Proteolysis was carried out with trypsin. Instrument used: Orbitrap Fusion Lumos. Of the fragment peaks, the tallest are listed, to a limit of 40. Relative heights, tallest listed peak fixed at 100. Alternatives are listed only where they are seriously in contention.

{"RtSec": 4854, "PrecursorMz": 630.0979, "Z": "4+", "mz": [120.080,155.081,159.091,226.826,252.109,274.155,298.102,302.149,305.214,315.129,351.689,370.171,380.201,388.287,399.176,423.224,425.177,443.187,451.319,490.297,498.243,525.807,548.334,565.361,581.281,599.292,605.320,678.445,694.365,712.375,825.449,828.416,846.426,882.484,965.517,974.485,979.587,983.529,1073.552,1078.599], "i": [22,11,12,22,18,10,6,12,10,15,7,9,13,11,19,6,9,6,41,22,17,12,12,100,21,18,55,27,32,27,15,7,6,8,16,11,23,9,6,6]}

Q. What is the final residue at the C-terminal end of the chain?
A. Lysine [K].

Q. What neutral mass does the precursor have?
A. 2516.362 Da; that is (m/z − 1.00728) times 4.

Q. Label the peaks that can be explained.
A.
mz,ion
120.080,immonium F
155.081,int PG
252.109,b(2)
302.149,int PGF
305.214,intact tag
315.129,int QGE
399.176,b(3)
443.187,int QGEQ
451.319,y(1)
490.297,y(6)^2+
498.243,b(4)
548.334,y(2)-NH3
565.361,y(2)
581.281,b(5)-H2O
599.292,b(5)
678.445,y(3)
694.365,b(6)-H2O
712.375,b(6)
882.484,b(8)
965.517,b(9)-H2O
979.587,y(6)
983.529,b(9)
1078.599,b(10)-H2O

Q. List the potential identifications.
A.
- NHFVTILGTIQGEQPGFINK[+304.2071] (prob. 99%)

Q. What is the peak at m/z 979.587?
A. Ion: y(6). m/z: 979.587. Corresponds to the last 6 residues (PGFINK), charge 1+.

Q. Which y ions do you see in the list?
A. y1, y2, y3 and y6.

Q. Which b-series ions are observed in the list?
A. b2, b3, b4, b5, b6, b8 and b9.

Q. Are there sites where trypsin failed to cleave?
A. No, none.